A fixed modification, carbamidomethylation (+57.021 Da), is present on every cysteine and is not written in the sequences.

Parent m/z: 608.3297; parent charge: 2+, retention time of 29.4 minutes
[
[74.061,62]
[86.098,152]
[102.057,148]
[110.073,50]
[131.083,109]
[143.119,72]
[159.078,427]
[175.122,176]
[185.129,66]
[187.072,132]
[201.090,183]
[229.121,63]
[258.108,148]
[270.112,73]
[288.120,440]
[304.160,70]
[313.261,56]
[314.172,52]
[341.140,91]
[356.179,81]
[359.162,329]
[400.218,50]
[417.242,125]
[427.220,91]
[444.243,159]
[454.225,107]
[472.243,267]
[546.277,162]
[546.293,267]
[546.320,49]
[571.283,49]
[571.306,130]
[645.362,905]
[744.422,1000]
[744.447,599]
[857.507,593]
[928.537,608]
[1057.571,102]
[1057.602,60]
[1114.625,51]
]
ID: TGEALVVELER (confidence 99%)
Precursor mass error: -4.8 ppm
Explained intensity: 82%
Bond coverage: 10 of 10
Protein match: Small ribosomal subunit protein uS4 (rpsD, A0A423UTC8)
Protein positions: 82-92
Residues the ladder does not order: none
Labelled peaks:
[
[74.061,62] = a1
[86.098,152] = immonium L/I
[102.057,148] = immonium E
[110.073,50] = n/a
[131.083,109] = a2
[143.119,72] = n/a
[159.078,427] = b2
[175.122,176] = y1
[185.129,66] = internal AL
[187.072,132] = internal GE
[201.090,183] = internal EA
[229.121,63] = internal VE
[258.108,148] = internal GEA
[270.112,73] = b3-H2O
[288.120,440] = b3
[304.160,70] = y2
[313.261,56] = n/a
[314.172,52] = y5-H2O++
[341.140,91] = b4-H2O
[356.179,81] = n/a
[359.162,329] = b4
[400.218,50] = y3-NH3
[417.242,125] = y3
[427.220,91] = n/a
[444.243,159] = n/a
[454.225,107] = b5-H2O
[472.243,267] = b5
[546.277,162] = n/a
[546.293,267] = y4
[546.320,49] = n/a
[571.283,49] = n/a
[571.306,130] = b6
[645.362,905] = y5
[744.422,1000] = y6
[744.447,599] = n/a
[857.507,593] = y7
[928.537,608] = y8
[1057.571,102] = n/a
[1057.602,60] = y9
[1114.625,51] = y10
]

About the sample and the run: Species of origin: Streptomyces globisporus. Proteins were digested with trypsin. The experiment used TripleTOF 5600 as its mass spectrometer.